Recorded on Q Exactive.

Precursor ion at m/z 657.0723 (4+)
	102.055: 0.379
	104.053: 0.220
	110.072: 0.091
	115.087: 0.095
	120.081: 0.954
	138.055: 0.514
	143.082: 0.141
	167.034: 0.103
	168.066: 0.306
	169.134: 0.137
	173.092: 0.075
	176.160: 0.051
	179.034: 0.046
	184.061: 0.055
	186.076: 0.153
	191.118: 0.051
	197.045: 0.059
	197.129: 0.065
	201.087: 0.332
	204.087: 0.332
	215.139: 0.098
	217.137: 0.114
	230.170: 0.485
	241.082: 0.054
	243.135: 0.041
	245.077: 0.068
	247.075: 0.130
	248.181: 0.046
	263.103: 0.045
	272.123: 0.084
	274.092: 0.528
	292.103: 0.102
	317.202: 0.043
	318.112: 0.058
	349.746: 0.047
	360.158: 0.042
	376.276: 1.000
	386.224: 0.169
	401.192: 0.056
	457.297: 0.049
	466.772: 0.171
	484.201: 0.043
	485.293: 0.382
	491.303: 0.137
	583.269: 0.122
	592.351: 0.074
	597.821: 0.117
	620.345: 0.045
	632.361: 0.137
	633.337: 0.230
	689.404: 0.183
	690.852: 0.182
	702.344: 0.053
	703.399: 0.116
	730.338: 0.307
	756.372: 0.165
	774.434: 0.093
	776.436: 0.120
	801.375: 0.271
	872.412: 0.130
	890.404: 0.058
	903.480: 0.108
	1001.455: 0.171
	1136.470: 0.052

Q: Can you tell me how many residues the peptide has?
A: The peptide is 19 residues long.

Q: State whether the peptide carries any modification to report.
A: Yes, a TMT 6/10/11-plex tag on the N-terminus, phosphorylation on S2 and a TMT 6/10/11-plex tag on K19.

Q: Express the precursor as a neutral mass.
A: 2624.260 Da, calculated as (m/z − 1.00728) × 4.

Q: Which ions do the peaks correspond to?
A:
y1 376.28
y2 491.30
y3 592.35
y4 689.40
y5 776.44
y6 2+ 466.77
y8 2+ 597.82
y9 2+ 633.34
y10 2+ 690.85
y11 2+ 756.37
b1 317.20
b2 484.20
b3 583.27
b4 730.34
b5 801.38
b6 872.41
b7 1001.46
b2-H3PO4 386.22
b3-H3PO4 485.29
b4-H3PO4 632.36
b5-H3PO4 703.40
b6-H3PO4 774.43
b7-H3PO4 903.48
a4 702.34
internal AA-CO 115.09
internal AA 143.08
internal AE-CO 173.09
internal AE 201.09
internal EI-CO 215.14
internal EI 243.14
internal MD 247.08
internal FD 263.10
internal AAE 272.12
internal MDA 318.11
internal IMD 360.16
Imm-E 102.06
Imm-M 104.05
Imm-F 120.08
tag ion 230.17

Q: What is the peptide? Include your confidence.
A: {"(+229.16)-SS(+79.97)VFAAEIMDAFDRSPTDK(+229.16)": 0.95}

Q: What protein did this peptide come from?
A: Bcl-2-related ovarian killer protein (BOK, Q9UMX3), residues 7 to 25.